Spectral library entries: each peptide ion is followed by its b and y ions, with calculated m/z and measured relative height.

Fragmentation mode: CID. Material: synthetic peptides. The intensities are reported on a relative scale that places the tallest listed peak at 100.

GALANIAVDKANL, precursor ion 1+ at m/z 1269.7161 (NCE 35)
427.230 1 b5
445.277 6 y4
540.314 6 b6
560.304 13 y5
611.351 5 b7
659.372 9 y6
710.420 19 b8
730.409 16 y7
825.446 13 b9
843.493 6 y8
953.541 11 b10
957.536 10 y9
1024.579 100 b11
1028.573 6 y10
1138.621 60 b12
1141.658 6 y11
1212.695 1 y12

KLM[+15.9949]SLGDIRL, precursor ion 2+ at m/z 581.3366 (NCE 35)
242.186 1 b2
287.171 1 y5^2
288.203 9 y2
295.173 1 b5^2
381.197 1 b7^2
387.229 1 y7^2
389.222 1 b3
401.287 100 y3
437.739 1 b8^2
476.254 1 b4
515.789 13 b9^2
517.289 2 y9^2
573.336 7 y5
589.338 2 b5
646.359 1 b6
686.420 2 y6
761.386 68 b7
773.452 7 y7
874.470 1 b8
920.487 7 y8
1030.571 1 b9
1033.571 6 y9

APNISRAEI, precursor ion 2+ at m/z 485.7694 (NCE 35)
169.097 10 b2
261.145 4 y2
283.140 7 b3
288.161 3 y5^2
320.182 2 b6^2
332.182 3 y3
344.703 2 y6^2
396.224 21 b4
401.725 15 y7^2
420.222 63 b8^2
450.251 100 y8^2
575.315 69 y5
639.357 5 b6
688.399 11 y6
710.394 8 b7
802.442 21 y7
839.437 18 b8
899.495 1 y8

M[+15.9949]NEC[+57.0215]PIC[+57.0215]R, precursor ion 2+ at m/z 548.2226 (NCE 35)
175.119 16 y1
262.086 33 b2
273.147 3 y4^2
335.150 58 y2
353.162 4 y5^2
391.128 58 b3
417.683 3 y6^2
448.234 9 y3
474.705 3 y7^2
545.286 27 y4
705.317 100 y5
761.296 19 b6
834.360 37 y6
921.326 13 b7
948.403 4 y7

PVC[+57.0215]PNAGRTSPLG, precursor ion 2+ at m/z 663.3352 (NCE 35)
189.123 1 y2
197.128 4 b2
286.176 9 y3
315.682 1 y6^2
344.193 1 y7^2
357.159 36 b3
373.208 2 y4
379.711 1 y8^2
426.711 1 b8^2
436.733 1 y9^2
454.212 1 b4
474.256 1 y5
477.235 1 b9^2
485.259 5 y10^2
520.751 3 b10^2
565.275 82 y11^2
568.255 2 b5
569.277 4 b11^2
614.809 2 y12^2
625.819 23 b12^2
630.357 2 y6
639.292 4 b6
687.378 10 y7
696.313 1 b7
758.416 5 y8
852.414 2 b8
872.458 4 y9
953.462 2 b9
969.511 100 y10
1040.494 16 b10
1129.542 28 y11
1228.610 1 y12

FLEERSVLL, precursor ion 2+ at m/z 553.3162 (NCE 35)
245.186 35 y2
261.160 19 b2
294.197 1 y5^2
338.177 1 b5^2
344.254 1 y3
358.719 1 y6^2
381.693 1 b6^2
390.202 5 b3
423.240 6 y7^2
431.227 19 b7^2
431.286 19 y4
479.782 11 y8^2
487.769 100 b8^2
519.245 3 b4
587.388 5 y5
675.346 8 b5
716.430 14 y6
762.378 4 b6
845.473 57 y7
861.446 92 b7
958.557 2 y8
974.531 33 b8

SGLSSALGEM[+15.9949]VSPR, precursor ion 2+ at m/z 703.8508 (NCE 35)
258.145 2 b3
272.172 34 y2
345.177 3 b4
359.204 45 y3
396.189 2 y7^2
432.209 3 b5
452.731 1 y8^2
458.272 14 y4
488.250 1 y9^2
503.246 9 b6
531.766 1 y10^2
575.282 9 y11^2
605.308 14 y5
616.330 28 b7
631.824 5 y12^2
660.335 2 y13^2
673.352 7 b8
734.350 18 y6
791.372 100 y7
802.394 5 b9
904.456 41 y8
949.430 9 b10
975.493 14 y9
1048.498 39 b11
1062.525 11 y10
1135.530 43 b12
1149.557 6 y11
1232.583 1 b13
1262.641 1 y12

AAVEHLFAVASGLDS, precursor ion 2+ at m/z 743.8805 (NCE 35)
221.077 1 y2
242.150 1 b3
334.161 1 y3
371.193 1 b4
391.182 3 y4
420.224 1 b8^2
469.758 1 b9^2
478.214 12 y5
505.277 1 b10^2
508.251 1 b5
549.251 50 y6
577.304 6 b12^2
621.336 3 b6
623.309 1 y12^2
633.846 6 b13^2
648.320 8 y7
672.843 2 y13^2
691.359 19 b14^2
708.362 1 y14^2
719.357 6 y8
768.404 10 b7
839.441 14 b8
866.425 2 y9
938.509 100 b9
979.509 1 y10
1009.547 33 b10
1096.579 9 b11
1116.568 1 y11
1153.600 5 b12
1245.611 1 y12
1266.684 4 b13
1344.679 1 y13
1381.711 1 b14

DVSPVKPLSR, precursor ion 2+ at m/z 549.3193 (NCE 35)
175.119 1 y1
215.103 6 b2
262.151 1 y2
300.695 3 y5^2
302.135 4 b3
350.229 1 y6^2
375.235 1 y3
398.756 88 y7^2
399.187 88 b4
418.747 1 b8^2
442.272 100 y8^2
462.263 1 b9^2
472.288 43 y4
491.806 46 y9^2
498.256 2 b5
600.383 19 y5
626.351 1 b6
699.451 6 y6
723.404 1 b7
796.504 28 y7
836.488 1 b8
883.536 10 y8
923.520 1 b9

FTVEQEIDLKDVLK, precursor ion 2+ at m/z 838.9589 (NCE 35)
249.123 2 b2
260.197 8 y2
348.192 2 b3
359.265 18 y3
472.295 4 y8^2
474.292 36 y4
477.234 10 b4
536.816 2 y9^2
600.845 10 y10^2
602.316 27 b10^2
602.387 27 y5
605.293 7 b5
659.830 14 b11^2
665.367 33 y11^2
709.364 5 b12^2
714.901 51 y12^2
715.471 93 y6
734.336 20 b6
765.425 27 y13^2
765.906 27 b13^2
830.498 100 y7
847.420 6 b7
943.582 71 y8
962.447 23 b8
1072.625 69 y9
1075.531 14 b9
1200.683 46 y10
1203.626 4 b10
1318.652 28 b11
1329.726 37 y11
1417.721 29 b12
1428.794 12 y12
1529.842 1 y13
1530.805 26 b13

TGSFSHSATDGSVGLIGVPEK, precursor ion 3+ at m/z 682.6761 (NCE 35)
246.108 1 b3
265.153 1 y5^2
276.155 1 y2
309.138 1 b6^2
373.208 62 y3
378.237 1 y7^2
388.172 1 b8^2
393.177 1 b4
456.282 4 y9^2
472.277 55 y4
480.209 1 b5
496.209 2 b10^2
524.720 3 b11^2
528.308 1 y11^2
529.298 54 y5
568.236 8 b12^2
585.822 1 y12^2
617.770 7 b13^2
636.346 2 y13^2
642.382 18 y6
646.281 20 b14^2
671.864 2 y14^2
702.823 17 b15^2
704.300 2 b7
715.380 1 y15^2
755.466 7 y7
759.365 35 b16^2
775.337 2 b8
787.876 78 b17^2
812.488 30 y8
827.426 1 y17^2
837.410 100 b18^2
876.385 3 b9
885.936 3 b19^2
911.556 4 y9
944.476 1 y19^2
950.458 6 b20^2
972.987 1 y20^2
991.412 2 b10
998.588 1 y10
1048.433 1 b11
1055.609 1 y11
1135.465 2 b12
1170.636 1 y12
1234.533 1 b13
1291.555 1 b14

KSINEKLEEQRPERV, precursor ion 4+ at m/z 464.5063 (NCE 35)
165.113 1 b3^2
202.119 1 y3^2
216.134 1 b2
222.134 1 b4^2
234.138 1 b6^3
250.645 1 y4^2
262.152 1 y6^3
274.187 1 y2
286.656 1 b5^2
305.167 1 y7^3
328.696 1 y5^2
329.218 1 b3
348.181 1 y8^3
350.703 1 b6^2
385.875 5 y9^3
392.725 22 y6^2
403.230 1 y3
407.245 1 b7^2
428.574 3 y10^3
443.261 1 b4
452.581 1 b11^3
457.246 4 y7^2
484.932 1 b12^3
500.283 2 y4
509.602 2 y12^3
527.946 3 b13^3
536.288 5 b9^2
547.297 14 y13^3
572.304 2 b5
576.308 100 y14^3
578.309 27 y9^2
579.980 12 b14^3
600.317 1 b10^2
642.357 3 y10^2
656.384 1 y5
678.367 1 b11^2
700.399 1 b6
706.878 2 y11^2
763.900 3 y12^2
784.442 1 y6
791.415 1 b13^2
813.483 1 b7
820.442 1 y13^2
863.958 1 y14^2
869.466 1 b14^2
913.485 1 y7
942.525 1 b8
1071.568 1 b9